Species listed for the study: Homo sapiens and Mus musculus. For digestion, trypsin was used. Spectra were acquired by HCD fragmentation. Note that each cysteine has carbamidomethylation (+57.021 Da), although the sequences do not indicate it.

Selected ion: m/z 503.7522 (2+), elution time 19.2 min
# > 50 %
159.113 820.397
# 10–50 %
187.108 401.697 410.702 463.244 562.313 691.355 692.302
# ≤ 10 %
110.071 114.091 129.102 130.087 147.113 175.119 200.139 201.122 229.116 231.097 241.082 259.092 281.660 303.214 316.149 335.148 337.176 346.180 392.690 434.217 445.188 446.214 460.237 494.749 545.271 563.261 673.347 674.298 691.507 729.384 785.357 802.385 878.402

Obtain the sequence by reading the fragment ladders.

The precursor ion at m/z 503.7522 carries charge 2+, so its neutral mass is 1005.490 Da.

Take water plus a proton (19.018) as the start and read the y series from the C-terminus:
y1 147.113: +128.095 = K
y2 303.214: +156.101 = R
y3 463.244: +160.030 = C(+57.02)
y4 562.313: +99.069 = V
y5 691.355: +129.042 = E
y6 820.397: +129.042 = E
Difference between MH+ and the last y ion: 186.10 = a gap that fits S + V (order open)

Beginning at a proton (1.007), read the b ions from the N-terminus:
b2 187.108: +186.101 = a gap that fits S + V (order open)
b3 316.149: +129.041 = E
b4 445.188: +129.039 = E

The steps fix [186.101 Da]EEVCRK, where a mass stands for residues that they leave open.

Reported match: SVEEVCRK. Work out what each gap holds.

Gap 186.101 -> SV (186.100)
Its calculated mass is 1005.491 Da, and the precursor gives 1005.490.

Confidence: firm
Peaks accounted for: 159.113 a(2), 820.397 y(6), 187.108 b(2), 691.355 y(5), 401.697 y(6)-H2O(2+), 410.702 y(6)(2+), 562.313 y(4), 463.244 y(3), 802.385 y(6)-H2O, 460.237 y(7)(2+), 316.149 b(3), 259.092 EE internal, 129.102 y(1)-H2O, 303.214 y(2), 494.749 parent-H2O(2+), 445.188 b(4), 229.116 VE internal, 147.113 y(1), 130.087 y(1)-NH3, 673.347 y(5)-H2O, 201.122 VE-CO internal, 281.660 y(4)(2+), 337.176 y(5)-H2O(2+), 231.097 EE-CO internal, 346.180 y(5)(2+), 241.082 EE-H2O internal, 446.214 y(3)-NH3